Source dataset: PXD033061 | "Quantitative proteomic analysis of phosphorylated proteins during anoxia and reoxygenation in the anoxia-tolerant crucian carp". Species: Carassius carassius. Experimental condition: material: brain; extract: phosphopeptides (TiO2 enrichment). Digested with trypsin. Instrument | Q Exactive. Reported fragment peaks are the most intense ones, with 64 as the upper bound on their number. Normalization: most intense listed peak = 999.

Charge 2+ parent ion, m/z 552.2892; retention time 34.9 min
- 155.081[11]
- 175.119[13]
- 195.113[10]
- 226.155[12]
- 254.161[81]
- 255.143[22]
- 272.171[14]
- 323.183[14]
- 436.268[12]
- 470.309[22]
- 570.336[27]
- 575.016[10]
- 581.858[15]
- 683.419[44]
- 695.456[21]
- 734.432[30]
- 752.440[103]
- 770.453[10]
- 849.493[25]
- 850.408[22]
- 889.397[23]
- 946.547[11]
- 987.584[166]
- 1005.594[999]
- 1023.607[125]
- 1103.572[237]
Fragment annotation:
175.12 → y1 +R
272.17 → y2 +P
570.34 → y6
683.42 → y7 +L
254.16 → b2 +RP
255.14 → y2-NH3
752.44 → y8-H3PO4
849.49 → y9-H3PO4
323.18 → b3-H3PO4
436.27 → b4-H3PO4
734.43 → b8-H3PO4
1103.57 → prec
First choice: RPS(+79.97)LGAVAPR (99%)
Modifications: phosphorylation on S3 | Calculated mass: 1102.5648 Da | Mass error: -0.9 ppm | Matched intensity: 30% | Bonds covered: 5 of 9 | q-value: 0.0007 | From protein: Caltractin (LOC113113574, A0A6P6QQH7)